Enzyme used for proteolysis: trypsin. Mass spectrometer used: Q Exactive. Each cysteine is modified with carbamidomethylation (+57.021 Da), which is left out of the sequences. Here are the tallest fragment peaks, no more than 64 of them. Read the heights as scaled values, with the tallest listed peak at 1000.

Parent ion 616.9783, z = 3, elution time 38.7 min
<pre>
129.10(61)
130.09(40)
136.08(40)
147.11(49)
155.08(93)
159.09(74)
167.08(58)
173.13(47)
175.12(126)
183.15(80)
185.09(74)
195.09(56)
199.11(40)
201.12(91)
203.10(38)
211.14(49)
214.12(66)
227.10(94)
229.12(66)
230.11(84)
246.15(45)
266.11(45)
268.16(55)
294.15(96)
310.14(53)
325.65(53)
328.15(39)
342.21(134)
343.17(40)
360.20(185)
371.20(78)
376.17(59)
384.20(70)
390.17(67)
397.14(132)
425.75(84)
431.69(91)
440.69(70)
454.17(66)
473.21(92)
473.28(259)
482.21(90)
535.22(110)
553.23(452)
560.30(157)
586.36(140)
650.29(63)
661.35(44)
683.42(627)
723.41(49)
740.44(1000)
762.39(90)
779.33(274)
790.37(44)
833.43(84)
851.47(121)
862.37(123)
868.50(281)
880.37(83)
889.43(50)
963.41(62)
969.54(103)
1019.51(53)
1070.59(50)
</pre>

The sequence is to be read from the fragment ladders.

The uncharged mass of the precursor at m/z 616.9783 (3+) is 1847.913 Da.

From the C-terminus, the y series, with water plus one proton (19.018) as its origin:
y1 175.12: +156.10 = R
y2 246.15: +71.03 = A
y3 360.20: +114.05 = N
y4 473.28: +113.08 = L/I
y5 586.36: +113.08 = L/I
y6 683.42: +97.06 = P
y7 740.44: +57.02 = G
y8 868.50: +128.06 = Q
y9 969.54: +101.04 = T
y10 1070.59: +101.05 = T
What remains between the final y ion and the whole peptide (MH+)? 778.33 = an open gap

b ions in order from the N-terminus, measured from a proton (1.007):
b(n) 294.15: +293.14 = possibly H + R (order not shown)
b(n) 553.23: +259.08 = possibly C(+57.02) + V, or M + Q (order not shown)
b(n) 650.29: +97.06 = P
b(n) 779.33: +129.04 = E
b(n) 880.37: +101.04 = T

Result: [gap 293.14][gap 259.08]PETTQGPLLNAR, incomplete where a mass is shown. L stands for leucine or isoleucine, which have the same mass.

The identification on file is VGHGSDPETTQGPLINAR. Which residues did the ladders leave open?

Gap 293.14 -> VGH (293.149)
Gap 259.08 -> GSD (259.080)
Peptide mass: 1847.913 Da (calculated).

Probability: 0.99
Peak identities:
129.10  a2
155.08  internal GP
175.12  y1
183.15  internal PL-CO
185.09  internal TT-H2O
195.09  internal GH
199.11  internal PE-CO
203.10  internal TT
211.14  internal PL
227.10  internal PE
230.11  internal TQ
246.15  y2
268.16  internal GPL
294.15  b3
310.14  internal PET-H2O
325.65  b7²⁺
328.15  internal PET
342.21  y6²⁺
343.17  y3-NH3
360.20  y3
390.17  b8²⁺
397.14  internal HGSD
431.69  b9-H2O²⁺
440.69  b9²⁺
473.28  y4
482.21  b10-H2O²⁺
535.22  b6-H2O
553.23  b6
586.36  y5
650.29  b7
683.42  y6
723.41  y7-NH3
740.44  y7
779.33  b8
851.47  y8-NH3
862.37  b9-H2O
868.50  y8
880.37  b9
963.41  b10-H2O
969.54  y9
1070.59  y10